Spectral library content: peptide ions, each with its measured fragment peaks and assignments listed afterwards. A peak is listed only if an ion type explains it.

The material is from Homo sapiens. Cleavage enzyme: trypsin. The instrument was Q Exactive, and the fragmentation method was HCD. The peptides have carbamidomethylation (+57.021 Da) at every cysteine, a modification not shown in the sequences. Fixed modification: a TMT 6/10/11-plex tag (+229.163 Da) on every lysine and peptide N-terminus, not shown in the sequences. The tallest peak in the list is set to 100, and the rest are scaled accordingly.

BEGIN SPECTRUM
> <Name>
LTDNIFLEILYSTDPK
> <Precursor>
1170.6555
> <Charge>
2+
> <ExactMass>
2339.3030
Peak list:
473.33  100.00 y2
230.17  26.88 intact tag
559.33  16.74 b3
1175.65  16.21 b8
673.37  14.51 b4
786.46  13.98 b5
933.52  13.83 b6
376.28  10.76 y1
1046.61  9.23 b7
1288.74  8.29 b9
758.46  7.97 a5
343.25  6.73 b1
120.08  3.99 immonium F
315.26  3.85 a1
1052.57  3.70 y7
939.49  3.61 y6
776.43  3.53 y5
444.30  2.75 b2
136.08  2.66 immonium Y
588.35  1.60 y3
1554.83  1.37 y11
1147.64  1.07 y8-H2O
356.22  1.03 int LEI
END SPECTRUM
Estimated probability: 99%

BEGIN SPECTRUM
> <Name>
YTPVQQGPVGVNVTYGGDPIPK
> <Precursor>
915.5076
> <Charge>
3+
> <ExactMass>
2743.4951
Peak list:
473.33  100.00 y2
683.47  35.50 y4
230.17  32.54 intact tag
1003.54  21.88 b7
818.46  21.13 b5
690.40  20.10 b4
494.28  18.37 b2
946.52  17.76 b6
376.28  11.95 y1
912.54  8.62 y7
393.23  6.57 b1
1199.66  6.56 b9
254.15  5.76 int GPV
1176.65  5.34 y9
662.41  5.31 a4
1256.69  5.15 b10
136.08  5.10 immonium Y
1075.61  5.07 y8
1171.67  4.35 a9
214.12  4.27 int VN
155.08  3.95 int GP
1355.76  3.53 b11
271.14  3.18 int GVN
986.51  3.04 b7-NH3
101.07  2.96 immonium Q
393.14  2.85 int YGGD
370.21  2.80 int VGVN
855.51  2.66 y6
186.12  2.49 int VN-CO
257.13  2.28 int QQ
END SPECTRUM
Estimated probability: 99%

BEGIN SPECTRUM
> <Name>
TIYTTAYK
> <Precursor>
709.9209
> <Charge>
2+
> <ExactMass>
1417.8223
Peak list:
230.17  100.00 intact tag
376.28  28.07 y1
331.22  22.84 b1
444.30  22.78 b2
975.54  15.33 y6
539.34  12.30 y2
607.37  11.22 b3
812.48  10.87 y5
303.22  9.97 a1
610.38  7.82 y3
700.91  7.46 precursor-H2O++
1088.62  7.18 y7
416.31  7.18 a2
809.46  7.09 b5
880.50  6.35 b6
136.08  3.89 immonium Y
END SPECTRUM
Estimated probability: 99%

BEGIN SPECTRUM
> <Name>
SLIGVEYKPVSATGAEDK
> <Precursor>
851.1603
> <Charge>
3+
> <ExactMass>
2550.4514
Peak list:
230.17  100.00 intact tag
376.28  46.44 y1
1203.65  33.86 y10
674.92  30.36 b8++
430.29  25.33 b2
828.51  19.06 b6
543.37  18.52 b3
317.20  17.08 b1
1007.52  16.70 y8
600.39  14.43 b4
699.46  12.46 b5
849.46  12.35 y6
748.41  11.25 y5
491.30  9.70 y2
402.29  8.45 a2
991.57  7.58 b7
920.49  7.45 y7
1088.60  6.65 b17++
1005.06  6.34 y15++
862.49  6.19 y12++
772.97  6.16 b10++
816.49  6.15 b11++
1061.60  5.66 y16++
620.35  5.56 y3
515.38  5.28 a3
780.96  5.18 y11++
289.21  4.95 a1
691.39  4.51 y4
927.01  4.41 y13++
845.16  4.14 precursor-H2O+++
1185.62  4.10 y10-H2O
1106.59  3.95 y9
1348.83  3.88 b8
843.49  3.86 b12-NH3++
END SPECTRUM
Estimated probability: 99%